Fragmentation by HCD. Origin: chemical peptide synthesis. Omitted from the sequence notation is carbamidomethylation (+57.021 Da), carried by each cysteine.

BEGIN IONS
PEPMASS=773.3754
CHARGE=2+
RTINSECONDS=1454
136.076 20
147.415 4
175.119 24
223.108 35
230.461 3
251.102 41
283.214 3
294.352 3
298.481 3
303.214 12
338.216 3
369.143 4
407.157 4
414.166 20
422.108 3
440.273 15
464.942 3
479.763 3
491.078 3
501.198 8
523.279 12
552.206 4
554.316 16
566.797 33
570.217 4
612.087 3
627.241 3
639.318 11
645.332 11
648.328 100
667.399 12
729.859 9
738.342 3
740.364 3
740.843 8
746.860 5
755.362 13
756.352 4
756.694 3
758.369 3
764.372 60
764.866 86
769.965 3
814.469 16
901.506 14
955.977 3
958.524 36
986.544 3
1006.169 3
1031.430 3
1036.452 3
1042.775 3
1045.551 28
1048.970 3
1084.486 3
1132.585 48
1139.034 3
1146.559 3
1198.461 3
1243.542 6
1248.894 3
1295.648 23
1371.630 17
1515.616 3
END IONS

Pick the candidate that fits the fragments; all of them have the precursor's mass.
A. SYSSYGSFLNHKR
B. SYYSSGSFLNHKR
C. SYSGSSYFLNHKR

The answer is B, SYYSSGSFLNHKR. Matched b and y ions: 15 for A, 21 for B and 12 for C.

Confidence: 99%
Peak identities: 648.328 is y11++ | 764.866 is p-NH3++ | 764.372 is p-H2O++ | 1132.585 is y10 | 251.102 is b2 | 958.524 is y8 | 223.108 is a2 | 566.797 is y10++ | 1045.551 is y9 | 175.119 is y1 | 1295.648 is y11 | 136.076 is Y immonium | 414.166 is b3 | 1371.630 is b12 | 554.316 is y4 | 814.469 is y6 | 440.273 is y3 | 901.506 is y7 | 303.214 is y2 | 667.399 is y5 | 523.279 is y9++ | 639.318 is y11-H2O++ | 729.859 is y12++ | 501.198 is b4 | 1243.542 is b11 | 570.217 is b5-H2O | 627.241 is b6-H2O | 479.763 is y8++